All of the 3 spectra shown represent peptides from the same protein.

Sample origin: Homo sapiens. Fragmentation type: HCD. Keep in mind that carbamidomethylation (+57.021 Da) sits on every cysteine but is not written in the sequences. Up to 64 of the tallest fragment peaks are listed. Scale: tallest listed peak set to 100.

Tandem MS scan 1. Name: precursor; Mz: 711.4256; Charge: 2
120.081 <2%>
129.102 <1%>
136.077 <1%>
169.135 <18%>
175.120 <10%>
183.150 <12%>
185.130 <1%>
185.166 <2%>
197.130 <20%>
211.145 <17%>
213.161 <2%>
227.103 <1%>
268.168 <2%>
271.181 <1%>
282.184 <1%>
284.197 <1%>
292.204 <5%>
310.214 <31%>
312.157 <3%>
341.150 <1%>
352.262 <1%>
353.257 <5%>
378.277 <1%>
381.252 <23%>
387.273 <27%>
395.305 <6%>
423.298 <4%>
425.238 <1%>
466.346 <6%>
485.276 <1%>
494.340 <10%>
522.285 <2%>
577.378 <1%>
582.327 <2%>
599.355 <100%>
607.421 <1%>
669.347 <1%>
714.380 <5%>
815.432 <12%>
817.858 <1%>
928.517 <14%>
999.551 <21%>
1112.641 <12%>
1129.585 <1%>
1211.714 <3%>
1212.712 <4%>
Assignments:
- y1 +R, 175.120
- y3 +VI, 387.273
- y5 +PD, 599.355
- y6 +D, 714.380
- y7 +T, 815.432
- y8 +I, 928.517
- y9 +A, 999.551
- y10 +L, 1112.641
- y11 +V, 1211.714
- b2 +LP, 211.145
- b3 +V, 310.214
- b4 +L, 423.298
- b5 +A, 494.340
- b6 +I, 607.421
- y2-NH3, 271.181
- y4-NH3, 485.276
- y5-NH3, 582.327
- b3-H2O, 292.204
- a2, 183.150
- a4, 395.305
- int(PV-CO), 169.135
- int(LA), 185.130
- int(VL-CO), 185.166
- int(PV), 197.130
- int(VL), 213.161
- int(VLA), 284.197
- int(PDV), 312.157
- int(PVLA), 381.252
- y11 isotope, 1212.712
Best hit: LPVLAITDPDVIR
Confidence: near certain

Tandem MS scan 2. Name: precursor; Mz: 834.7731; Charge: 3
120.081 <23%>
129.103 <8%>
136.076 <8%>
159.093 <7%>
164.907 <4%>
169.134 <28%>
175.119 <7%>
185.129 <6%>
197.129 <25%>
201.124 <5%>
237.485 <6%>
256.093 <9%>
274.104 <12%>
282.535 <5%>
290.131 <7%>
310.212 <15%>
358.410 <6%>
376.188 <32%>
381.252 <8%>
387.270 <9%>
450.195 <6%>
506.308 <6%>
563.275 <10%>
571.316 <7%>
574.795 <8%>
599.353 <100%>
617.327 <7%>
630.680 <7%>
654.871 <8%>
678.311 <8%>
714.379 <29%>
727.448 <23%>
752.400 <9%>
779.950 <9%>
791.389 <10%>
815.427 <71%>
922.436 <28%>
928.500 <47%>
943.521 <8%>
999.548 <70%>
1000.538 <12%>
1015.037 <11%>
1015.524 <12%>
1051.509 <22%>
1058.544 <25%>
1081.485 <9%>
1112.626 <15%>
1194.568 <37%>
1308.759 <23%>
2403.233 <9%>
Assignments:
- y1 +R, 175.119
- y3 +VI, 387.270
- y5 +PD, 599.353
- y6 +D, 714.379
- y7 +T, 815.427
- y8 +I, 928.500
- y9 +A, 999.548
- y10 +L, 1112.626
- y12 +PV, 1308.759
- y12 2+, 654.871
- y18 2+, 1000.538
- b9, 1081.485
- b10 +L, 1194.568
- b13 2+ +PVL, 752.400
- b19 2+, 1058.544
- int(PV-CO), 169.134
- int(LA), 185.129
- int(PV), 197.129
- int(LPV), 310.212
- int(PVLA), 381.252
- Y immonium, 136.076
- W immonium, 159.093
Best hit: KMWGTYEGQLPVLAITDPDVIR
Confidence: near certain

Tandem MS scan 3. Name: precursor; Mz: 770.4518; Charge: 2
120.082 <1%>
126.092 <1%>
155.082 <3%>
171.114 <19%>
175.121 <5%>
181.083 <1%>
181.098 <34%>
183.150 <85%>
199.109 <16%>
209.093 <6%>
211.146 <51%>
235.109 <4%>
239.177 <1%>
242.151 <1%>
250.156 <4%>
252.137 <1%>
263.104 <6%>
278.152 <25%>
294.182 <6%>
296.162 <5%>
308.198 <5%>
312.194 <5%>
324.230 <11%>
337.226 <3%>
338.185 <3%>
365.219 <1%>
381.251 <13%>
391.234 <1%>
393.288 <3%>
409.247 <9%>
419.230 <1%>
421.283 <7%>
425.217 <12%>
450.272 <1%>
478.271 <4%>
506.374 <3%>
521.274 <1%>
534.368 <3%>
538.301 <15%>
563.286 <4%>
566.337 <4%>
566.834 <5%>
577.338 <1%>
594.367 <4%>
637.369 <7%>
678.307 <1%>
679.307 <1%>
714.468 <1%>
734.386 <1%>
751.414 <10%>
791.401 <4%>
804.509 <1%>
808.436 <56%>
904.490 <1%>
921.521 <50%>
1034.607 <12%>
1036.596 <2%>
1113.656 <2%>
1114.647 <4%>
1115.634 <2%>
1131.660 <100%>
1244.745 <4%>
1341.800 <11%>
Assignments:
- y1 +R, 175.121
- y2 +Y, 338.185
- y3 +S, 425.217
- y4 +L, 538.301
- y5 +V, 637.369
- y6 +N, 751.414
- y7 +G, 808.436
- y8 +L, 921.521
- y9 +L, 1034.607
- y10 +P, 1131.660
- y10 2+, 566.337
- y11 +L, 1244.745
- y12 +P, 1341.800
- b2 +PT, 199.109
- b3 +P, 296.162
- b4 +L, 409.247
- y4-NH3, 521.274
- y6-NH3, 734.386
- y8-NH3, 904.490
- y10-H2O, 1113.656
- b2-H2O, 181.098
- b3-H2O, 278.152
- b4-H2O, 391.234
- a2, 171.114
- a4, 381.251
- int(PL-CO), 183.150
- int(PL), 211.146
- int(TPL-H2O), 294.182
- int(PLP), 308.198
- int(TPL), 312.194
- int(LPL), 324.230
- int(PLPL), 421.283
- int(PLPLL), 534.368
- int(PLLGNV), 594.367
- y10 2+ isotope, 566.834
Best hit: PTPLPLLGNVLSYR
Confidence: near certain

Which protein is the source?
Cytochrome P450 3A5 (CYP3A5, P20815).

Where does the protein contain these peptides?
PTPLPLLGNVLSYR (41-54), KMWGTYEGQLPVLAITDPDVIR (70-91), LPVLAITDPDVIR (79-91).

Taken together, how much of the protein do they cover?
7% of the sequence (36 out of 502 residues).